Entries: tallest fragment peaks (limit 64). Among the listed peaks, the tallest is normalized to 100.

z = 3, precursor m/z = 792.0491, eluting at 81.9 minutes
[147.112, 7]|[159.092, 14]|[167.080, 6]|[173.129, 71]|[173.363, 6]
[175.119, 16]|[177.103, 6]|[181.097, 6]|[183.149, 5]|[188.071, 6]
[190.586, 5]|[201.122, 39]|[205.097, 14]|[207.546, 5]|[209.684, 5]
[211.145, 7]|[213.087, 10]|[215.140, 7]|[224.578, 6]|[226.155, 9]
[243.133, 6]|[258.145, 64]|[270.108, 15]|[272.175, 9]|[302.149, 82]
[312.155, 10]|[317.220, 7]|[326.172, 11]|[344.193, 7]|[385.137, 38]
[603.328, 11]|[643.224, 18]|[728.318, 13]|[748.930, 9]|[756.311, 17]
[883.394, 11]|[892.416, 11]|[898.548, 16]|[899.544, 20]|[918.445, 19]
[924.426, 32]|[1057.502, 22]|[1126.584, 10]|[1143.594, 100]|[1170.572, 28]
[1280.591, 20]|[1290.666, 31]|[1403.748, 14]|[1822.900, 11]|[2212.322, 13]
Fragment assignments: [(175.119, "y_1"), (603.328, "y_4"), (918.445, "y_6"), (1143.594, "y_8"), (1290.666, "y_9"), (1403.748, "y_10"), (201.122, "b_2"), (258.145, "b_3"), (173.129, "a_2"), (215.140, "internal EL-CO"), (226.155, "internal PK"), (243.133, "internal EL"), (270.108, "internal PGD"), (385.137, "internal PGDD"), (643.224, "internal PGDDEE"), (159.092, "imm W")]
Candidate peptides:
* SLGAPGDDEELFPKWEEWLR 0.90
Molecular formula: C109H156N26O34; Error: -0.9 ppm; Bond coverage: 8 of 19; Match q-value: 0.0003; From protein: Coatomer subunit beta' (MMYC01_207016, A0A175VV63); Location: 787-806; Organism: Madurella mycetomatis; Order taken from the database: S1-L2, A4-E10, P13-K14, W15-E16, E17-L19

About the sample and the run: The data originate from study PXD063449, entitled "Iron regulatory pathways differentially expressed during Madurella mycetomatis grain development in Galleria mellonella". The sample was obtained from Madurella mycetomatis. Proteins were digested with trypsin. Acquisition: HCD on Q Exactive.